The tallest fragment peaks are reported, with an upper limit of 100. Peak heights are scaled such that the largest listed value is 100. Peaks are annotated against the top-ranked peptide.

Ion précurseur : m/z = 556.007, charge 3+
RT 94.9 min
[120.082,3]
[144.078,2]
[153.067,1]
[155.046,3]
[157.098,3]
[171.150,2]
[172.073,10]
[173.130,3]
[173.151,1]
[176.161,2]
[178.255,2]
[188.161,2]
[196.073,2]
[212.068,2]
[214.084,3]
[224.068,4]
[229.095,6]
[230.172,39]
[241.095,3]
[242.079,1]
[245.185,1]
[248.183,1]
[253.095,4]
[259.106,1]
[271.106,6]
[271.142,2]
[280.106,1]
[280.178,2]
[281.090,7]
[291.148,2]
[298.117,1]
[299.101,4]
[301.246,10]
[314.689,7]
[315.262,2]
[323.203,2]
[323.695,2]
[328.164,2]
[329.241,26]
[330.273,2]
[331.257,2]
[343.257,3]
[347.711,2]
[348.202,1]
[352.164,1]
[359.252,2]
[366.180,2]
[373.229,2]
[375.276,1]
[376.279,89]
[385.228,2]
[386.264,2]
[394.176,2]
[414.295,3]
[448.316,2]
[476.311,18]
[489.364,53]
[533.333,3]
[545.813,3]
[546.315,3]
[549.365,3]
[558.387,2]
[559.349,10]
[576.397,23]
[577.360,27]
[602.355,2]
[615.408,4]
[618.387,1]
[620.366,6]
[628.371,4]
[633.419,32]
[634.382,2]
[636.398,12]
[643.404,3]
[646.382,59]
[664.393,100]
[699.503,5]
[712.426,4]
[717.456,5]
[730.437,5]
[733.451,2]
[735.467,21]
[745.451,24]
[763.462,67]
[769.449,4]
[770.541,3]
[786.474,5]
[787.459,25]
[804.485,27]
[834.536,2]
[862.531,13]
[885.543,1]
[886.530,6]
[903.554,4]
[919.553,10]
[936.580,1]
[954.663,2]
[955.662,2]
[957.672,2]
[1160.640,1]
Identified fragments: b4 664.393, y1 376.279, b5 763.462, b4-H2O 646.382, y2 489.364, whole tag 230.172, y4 633.419, b3 577.360, y6 804.485, b1 329.241, y6-NH3 787.459, b5-H2O 745.451, y3 576.397, a5 735.467, b2 476.311, b6 862.531, a4 636.398, a1 301.246, internal-GN 172.073, b7 919.553, b3-H2O 559.349, y7-NH3 886.530, internal-GNG 229.095, y5-NH3 730.437, y6-H2O 786.474, y7 903.554, y4-H2O 615.408, immonium F 120.082, a3 549.365, internal-VG 157.098, internal-NGS-H2O 241.095, a2 448.316, internal-GN-CO 144.078, internal-VGN 271.142, internal-VGNG 328.164, y3-H2O 558.387, a6 834.536, y1-NH3 359.252, internal-NGS 259.106, y2++ 245.185, y7-H2O 885.543
Candidates:
1. [TMT6plex]-VFTSVVGNGSLK[TMT6plex] (confidence 99%)
PTMs: a TMT 6/10/11-plex tag on the N-terminus and a TMT 6/10/11-plex tag on K12
Calculated monoisotopic mass: 1664.9867 Da
Backbone bonds with an ion: 11 of 11
Source protein: Inner-membrane translocator (Dhaf_4925, B8G0I3)
Taxon: Desulfitobacterium hafniense
Order not fixed by the main ion series: none

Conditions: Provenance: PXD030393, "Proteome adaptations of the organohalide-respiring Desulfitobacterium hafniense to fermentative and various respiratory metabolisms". Biological source: Desulfitobacterium hafniense DCB-2. Recorded for this sample: strain: DCB-2; material: cells; extract: OFF-Gel peptide fraction; fraction: 12. enzyme=trypsin. Instrument = Orbitrap Fusion Lumos; fragmentation = HCD.